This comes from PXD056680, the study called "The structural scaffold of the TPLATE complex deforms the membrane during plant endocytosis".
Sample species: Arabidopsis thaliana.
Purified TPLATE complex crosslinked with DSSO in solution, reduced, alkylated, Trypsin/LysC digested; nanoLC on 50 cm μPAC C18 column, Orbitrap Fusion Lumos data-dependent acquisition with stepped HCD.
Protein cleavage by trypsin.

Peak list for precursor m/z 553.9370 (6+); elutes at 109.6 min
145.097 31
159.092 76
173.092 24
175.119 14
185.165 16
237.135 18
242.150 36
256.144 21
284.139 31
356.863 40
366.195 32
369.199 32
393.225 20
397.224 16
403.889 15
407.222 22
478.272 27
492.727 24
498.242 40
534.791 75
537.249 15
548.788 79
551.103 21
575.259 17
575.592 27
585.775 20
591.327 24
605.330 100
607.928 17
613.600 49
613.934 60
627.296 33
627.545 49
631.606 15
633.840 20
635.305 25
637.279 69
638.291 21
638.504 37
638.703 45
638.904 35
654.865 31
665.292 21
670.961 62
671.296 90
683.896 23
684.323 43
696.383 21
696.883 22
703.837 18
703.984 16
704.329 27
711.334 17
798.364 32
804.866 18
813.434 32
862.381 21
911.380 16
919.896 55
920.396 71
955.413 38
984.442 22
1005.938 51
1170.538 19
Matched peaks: internal TA-CO at 145.097, W immonium at 159.092, internal TA at 173.092, y1 at 175.119, internal VH at 237.135, b2 at 242.150, internal PW-CO at 256.144, internal PW at 284.139, b9+++ at 366.195, y2 at 369.199, internal PWL at 397.224, b10+++ at 403.889, b7++ at 407.222, b4 at 478.272, y6++ at 492.727, y3 at 498.242, b9++ at 548.788, precursor-NH3^6 at 551.103, y13+++ at 575.259, y13+++ isotope at 575.592, y8++ at 585.775, b10++ at 605.330, y14+++ at 613.600, y14+++ isotope at 613.934, y9++ at 635.305, y15+++ at 637.279, b11++ at 654.865, y16+++ at 670.961, y16+++ isotope at 671.296, y4 at 684.323, b12-H2O++ at 696.383, b12-H2O++ isotope at 696.883, y10++ at 703.837, y17+++ at 703.984, y5 at 798.364, y12++ at 804.866, b7 at 813.434, y13++ at 862.381, y14-NH3++ at 911.380, y14++ at 919.896, y14++ isotope at 920.396, y15++ at 955.413, y6 at 984.442, y16++ at 1005.938, y8 at 1170.538
Peptide candidates:
* IQVHPTHPWLVTADDSDHVSVWNWEH[Carbamidomethyl]R | 90%
Modifications: carbamidomethylation on H26
Chemical formula: C150H212N44O43
Calculated mass: 3317.5755 Da
Share of listed intensity explained: 74%
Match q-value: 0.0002
Order taken from the database: I1-Q2, V3-H4, P5-H7, P8-W9, S16-D17, S20-V21